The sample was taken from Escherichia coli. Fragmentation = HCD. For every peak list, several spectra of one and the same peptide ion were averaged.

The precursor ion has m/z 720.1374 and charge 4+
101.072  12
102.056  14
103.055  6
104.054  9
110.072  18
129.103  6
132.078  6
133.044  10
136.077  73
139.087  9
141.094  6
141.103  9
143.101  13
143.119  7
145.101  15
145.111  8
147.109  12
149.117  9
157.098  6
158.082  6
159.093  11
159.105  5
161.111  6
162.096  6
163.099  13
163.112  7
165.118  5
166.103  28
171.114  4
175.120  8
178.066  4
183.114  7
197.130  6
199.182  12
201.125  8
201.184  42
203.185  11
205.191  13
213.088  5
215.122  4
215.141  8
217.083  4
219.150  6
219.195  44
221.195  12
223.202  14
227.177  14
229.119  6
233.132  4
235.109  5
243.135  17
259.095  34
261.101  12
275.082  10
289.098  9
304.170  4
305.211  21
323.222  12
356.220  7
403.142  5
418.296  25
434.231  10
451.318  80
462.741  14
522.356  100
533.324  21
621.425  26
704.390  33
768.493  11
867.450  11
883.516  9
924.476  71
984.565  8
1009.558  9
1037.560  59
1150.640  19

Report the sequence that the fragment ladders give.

The precursor m/z of 720.1374 at charge 4+ translates to a neutral mass of 2876.520 Da.

Beginning at water plus a proton (19.018), read the y ions from the C-terminus:
y1 451.318: +432.300 = K(+304.21)
y2 522.356: +71.038 = A
y3 621.425: +99.069 = V
y4 768.493: +147.068 = F
y5 883.516: +115.023 = D
y6 984.565: +101.049 = T
From the last y ion to the intact peptide (MH+): 1892.96 = a gap that this step does not resolve

b ladder as read from the N-terminus, with a proton (1.007) as the base:
b1 418.296: +417.289 = L/I with the terminal +304.21
b2 533.324: +115.028 = D
b4 704.390: +171.066 = possibly G + N
b5 867.450: +163.060 = Y
b6 924.476: +57.026 = G
b7 1037.560: +113.084 = L/I
b8 1150.640: +113.080 = L/I

Across the two ladders, b 1150.640 to the complement of y 984.565: 743.33 = a gap that this step does not resolve

What the steps support is [iTRAQ8plex]-LD(171.066 Da)YGLL(743.33 Da)TDFVAK[iTRAQ8plex]; they leave the rest open. L = Leu or Ile.

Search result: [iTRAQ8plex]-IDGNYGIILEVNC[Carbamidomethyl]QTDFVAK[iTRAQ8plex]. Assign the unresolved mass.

GN accounts for the 171.066 gap (calc. 171.064).
LEVNC[Carbamidomethyl]Q accounts for the 743.33 gap (calc. 743.327).
Whole peptide: calculated 2876.520 Da, measured 2876.520.

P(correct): 0.99
Labelled peaks: 101.07 is Q immonium, 102.06 is E immonium, 133.04 is C(cam) immonium, 136.08 is Y immonium, 143.12 is GI-28 internal, 171.11 is GI internal, 199.18 is II-28 internal, 201.13 is EV-28 internal, 215.14 is LE-28 internal, 217.08 is TD internal, 227.18 is II internal, 229.12 is EV internal, 243.14 is LE internal, 261.10 is C[Carbamidomethyl]Q-28 internal, 275.08 is NC[Carbamidomethyl] internal, 289.10 is C[Carbamidomethyl]Q internal, 305.21 is whole tag, 356.22 is ILE internal, 403.14 is NC[Carbamidomethyl]Q internal, 418.30 is b1, 451.32 is y1, 522.36 is y2, 533.32 is b2, 621.43 is y3, 704.39 is b4, 768.49 is y4, 867.45 is b5, 883.52 is y5, 924.48 is b6, 984.57 is y6, 1009.56 is a7, 1037.56 is b7, 1150.64 is b8